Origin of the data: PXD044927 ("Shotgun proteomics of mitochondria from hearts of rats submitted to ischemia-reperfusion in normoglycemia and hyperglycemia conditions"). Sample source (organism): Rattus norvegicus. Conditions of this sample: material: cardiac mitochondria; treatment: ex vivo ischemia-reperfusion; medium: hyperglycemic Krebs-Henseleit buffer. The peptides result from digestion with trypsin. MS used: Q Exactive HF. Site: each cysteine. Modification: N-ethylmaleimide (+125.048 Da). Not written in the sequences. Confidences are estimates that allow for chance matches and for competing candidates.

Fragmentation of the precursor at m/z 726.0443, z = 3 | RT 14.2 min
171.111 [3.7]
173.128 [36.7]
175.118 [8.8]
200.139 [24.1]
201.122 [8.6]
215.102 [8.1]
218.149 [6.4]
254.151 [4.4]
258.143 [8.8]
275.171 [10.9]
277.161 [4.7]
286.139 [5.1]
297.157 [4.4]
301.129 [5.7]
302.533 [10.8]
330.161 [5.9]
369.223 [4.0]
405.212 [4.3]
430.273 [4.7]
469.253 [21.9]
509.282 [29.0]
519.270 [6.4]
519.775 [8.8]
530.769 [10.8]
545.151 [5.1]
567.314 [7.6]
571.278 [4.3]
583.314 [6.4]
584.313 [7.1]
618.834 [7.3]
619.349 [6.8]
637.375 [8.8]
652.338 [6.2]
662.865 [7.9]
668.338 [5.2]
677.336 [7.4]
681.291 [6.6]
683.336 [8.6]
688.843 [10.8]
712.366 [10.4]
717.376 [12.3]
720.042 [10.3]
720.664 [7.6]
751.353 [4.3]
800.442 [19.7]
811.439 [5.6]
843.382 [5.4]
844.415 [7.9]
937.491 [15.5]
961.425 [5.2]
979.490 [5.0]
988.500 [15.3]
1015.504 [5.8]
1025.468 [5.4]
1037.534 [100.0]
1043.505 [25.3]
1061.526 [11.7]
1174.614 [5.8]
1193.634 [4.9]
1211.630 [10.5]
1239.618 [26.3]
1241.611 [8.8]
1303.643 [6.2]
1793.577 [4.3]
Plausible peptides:
1) SLEEERTPTPVHYKPHGAK 0.99
Elemental formula: C96H150N28O30
Calculated monoisotopic mass: 2175.1073 Da
Error: +1.7 ppm
Share of listed intensity explained: 46%
Cleavages seen: 10 of 18
From protein: Large ribosomal subunit protein bL28m (Mrpl28, A0A8I6AFT9)
Organism: Rattus norvegicus
Neutral mass: 2175.111 Da
Annotated peaks: a(2) (173.13) | y(5) (509.28) | b(11) (1239.62) | b(9) (1043.51) | y(2)-H2O (200.14) | y(8)++ (469.25) | y(7) (800.44) | y(8) (937.49) | y(17)++ (988.50) | y(3) (275.17) | b(12)++ (688.84) | a(11) (1211.63) | precursor-H2O+++ (720.04) | y(6) (637.38) | y(3)-NH3 (258.14) | b(2) (201.12) | y(10)++ (567.31) | y(2) (218.15) | b(3) (330.16) | b(18)++ (1015.50) | int HY (301.13) | y(17)-H2O++ (979.49)